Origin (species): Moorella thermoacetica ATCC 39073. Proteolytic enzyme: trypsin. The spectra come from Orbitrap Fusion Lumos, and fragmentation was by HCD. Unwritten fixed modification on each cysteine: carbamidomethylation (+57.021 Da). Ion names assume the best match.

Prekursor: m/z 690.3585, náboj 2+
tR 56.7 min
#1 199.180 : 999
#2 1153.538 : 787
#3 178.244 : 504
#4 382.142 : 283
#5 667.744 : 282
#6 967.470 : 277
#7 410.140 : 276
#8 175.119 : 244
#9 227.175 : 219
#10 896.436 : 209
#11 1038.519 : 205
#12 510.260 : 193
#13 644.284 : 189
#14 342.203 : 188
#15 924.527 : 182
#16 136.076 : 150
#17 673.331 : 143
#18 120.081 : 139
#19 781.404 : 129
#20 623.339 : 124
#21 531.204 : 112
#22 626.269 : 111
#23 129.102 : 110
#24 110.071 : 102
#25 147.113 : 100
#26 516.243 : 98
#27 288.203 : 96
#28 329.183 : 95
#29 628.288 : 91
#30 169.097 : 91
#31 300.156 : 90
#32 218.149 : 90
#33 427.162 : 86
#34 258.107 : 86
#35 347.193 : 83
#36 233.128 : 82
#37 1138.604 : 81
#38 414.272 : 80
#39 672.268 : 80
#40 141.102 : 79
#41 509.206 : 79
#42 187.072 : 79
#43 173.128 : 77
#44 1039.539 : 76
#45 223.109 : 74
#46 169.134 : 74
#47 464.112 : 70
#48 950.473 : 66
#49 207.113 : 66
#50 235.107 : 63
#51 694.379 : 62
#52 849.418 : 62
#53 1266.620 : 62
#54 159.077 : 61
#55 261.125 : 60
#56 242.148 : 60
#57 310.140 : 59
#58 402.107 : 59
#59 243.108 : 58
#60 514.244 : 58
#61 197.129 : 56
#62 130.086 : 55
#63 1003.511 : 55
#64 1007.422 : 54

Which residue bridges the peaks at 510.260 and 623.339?
Difference 113.079, in line with leucine or isoleucine (L/I) (residue mass 113.084).

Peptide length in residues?
Length: 13 residues.

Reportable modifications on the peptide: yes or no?
Modifications to report: none.

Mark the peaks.
y1 +K (147.113); y2 +A (218.149); y3 +E (347.193); y4 +Y (510.260); y5 +L (623.339); y6 +A (694.379); y7 +S (781.404); y8 +D (896.436); y9 +A (967.470); y10 +A (1038.519); y11 +D (1153.538); y12 +I (1266.620); b2 +LI (227.175); b3 +D (342.203); y1-H2O (129.102); y1-NH3 (130.086); y3-H2O (329.183); a2 (199.180); SA internal (159.077); DA internal (187.072); DAA internal (258.107); IDA internal (300.156); immonium Y (136.076)

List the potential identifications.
{"LIDAADSALYEAK": "near certain, 99%"}

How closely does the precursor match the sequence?
theoretical_mz=690.3563; error=+3.2 ppm.

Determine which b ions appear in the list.
b2 and b3.